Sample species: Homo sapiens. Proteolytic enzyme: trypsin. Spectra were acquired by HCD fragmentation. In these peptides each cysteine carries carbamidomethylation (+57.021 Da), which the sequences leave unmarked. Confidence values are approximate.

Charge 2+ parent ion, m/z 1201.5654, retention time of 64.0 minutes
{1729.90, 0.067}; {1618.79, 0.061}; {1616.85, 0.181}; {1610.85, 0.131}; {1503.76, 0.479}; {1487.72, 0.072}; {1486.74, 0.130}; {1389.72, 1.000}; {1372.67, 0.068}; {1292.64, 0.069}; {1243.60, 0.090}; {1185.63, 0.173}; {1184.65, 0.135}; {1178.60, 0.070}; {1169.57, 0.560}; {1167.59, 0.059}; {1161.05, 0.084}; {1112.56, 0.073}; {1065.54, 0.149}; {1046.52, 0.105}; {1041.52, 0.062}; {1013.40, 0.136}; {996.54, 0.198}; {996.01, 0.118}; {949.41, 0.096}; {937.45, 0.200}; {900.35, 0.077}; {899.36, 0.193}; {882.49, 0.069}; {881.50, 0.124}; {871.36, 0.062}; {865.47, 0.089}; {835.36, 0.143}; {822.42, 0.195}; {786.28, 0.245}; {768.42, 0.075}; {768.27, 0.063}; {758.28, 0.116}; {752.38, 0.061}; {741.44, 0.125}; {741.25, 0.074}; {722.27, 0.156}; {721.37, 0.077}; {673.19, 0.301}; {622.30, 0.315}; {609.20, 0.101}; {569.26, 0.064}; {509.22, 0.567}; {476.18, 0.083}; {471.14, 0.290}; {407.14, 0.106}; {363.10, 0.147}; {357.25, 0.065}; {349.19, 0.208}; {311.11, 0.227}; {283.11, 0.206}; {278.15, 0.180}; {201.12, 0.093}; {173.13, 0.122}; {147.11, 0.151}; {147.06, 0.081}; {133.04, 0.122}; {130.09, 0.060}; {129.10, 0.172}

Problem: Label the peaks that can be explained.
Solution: 147.11 y_1 +K; 278.15 y_2 +M; 349.19 y_3 +A; 509.22 y_4 +C; 622.30 y_5 +I; 721.37 y_6 +V; 822.42 y_7 +T; 937.45 y_8 +D; 1065.54 y_9 +K; 1389.72 y_12 +PNL; 1503.76 y_13 +N; 752.38 y_13++; 1616.85 y_14 +L; 865.47 y_15++ +L; 1046.52 y_18++ +CSD; 311.11 b_2 +M(ox)Y; 471.14 b_3 +C; 673.19 b_5 +SD; 786.28 b_6 +L; 899.36 b_7 +L; 1013.40 b_8 +N; 129.10 y_1-H2O; 130.09 y_1-NH3; 1486.74 y_13-NH3; 407.14 b_3-CH4SO; 609.20 b_5-CH4SO; 768.27 b_6-H2O; 835.36 b_7-CH4SO; 949.41 b_8-CH4SO; 283.11 a_2; 758.28 a_6; 1169.57 precursor-CH4SO++; 173.13 int. TV-CO; 201.12 int. TV; 363.10 int. CSD; 476.18 int. CSDL; 133.04 Imm-C(cam)

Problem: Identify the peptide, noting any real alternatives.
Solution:
1. M(ox)YCSDLLNPNLKDTVICAMK (firm, 99%)

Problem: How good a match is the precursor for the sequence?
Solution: Calc. m/z 1201.5648, error +0.5 ppm.

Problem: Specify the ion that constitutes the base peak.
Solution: The peak at m/z 1389.72 is y_12: the last 12 residues (PNLKDTVICAMK), charge 1+.

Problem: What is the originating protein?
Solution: Sperm acrosome membrane-associated protein 3 (SPACA3, Q8IXA5), residues 164 to 183.

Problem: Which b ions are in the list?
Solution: b2, b3, b5, b6, b7 and b8.